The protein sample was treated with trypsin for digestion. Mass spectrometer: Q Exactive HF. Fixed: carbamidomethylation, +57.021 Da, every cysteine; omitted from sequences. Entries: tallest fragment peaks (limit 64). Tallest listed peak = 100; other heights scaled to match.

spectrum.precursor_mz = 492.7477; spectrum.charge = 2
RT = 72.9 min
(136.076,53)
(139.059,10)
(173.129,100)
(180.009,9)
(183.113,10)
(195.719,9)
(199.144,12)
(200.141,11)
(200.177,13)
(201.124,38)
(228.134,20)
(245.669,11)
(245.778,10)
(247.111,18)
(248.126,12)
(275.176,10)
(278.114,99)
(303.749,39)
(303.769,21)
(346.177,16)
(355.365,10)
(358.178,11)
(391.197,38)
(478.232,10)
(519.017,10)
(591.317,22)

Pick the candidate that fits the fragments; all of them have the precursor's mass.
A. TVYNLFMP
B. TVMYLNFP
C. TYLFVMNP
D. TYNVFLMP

Candidate A: TVYNLFMP. b and y ions that find a matching peak: 4 for A, 1 for B, 0 for C and 2 for D.

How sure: 98%
Peaks accounted for: {"136.076": "Imm-Y", "173.129": "a2", "183.113": "b2-H2O", "200.141": "internal NL-CO", "201.124": "b2", "228.134": "internal NL", "247.111": "y2", "278.114": "internal YN", "346.177": "b3-H2O", "391.197": "internal YNL", "478.232": "b4", "591.317": "b5"}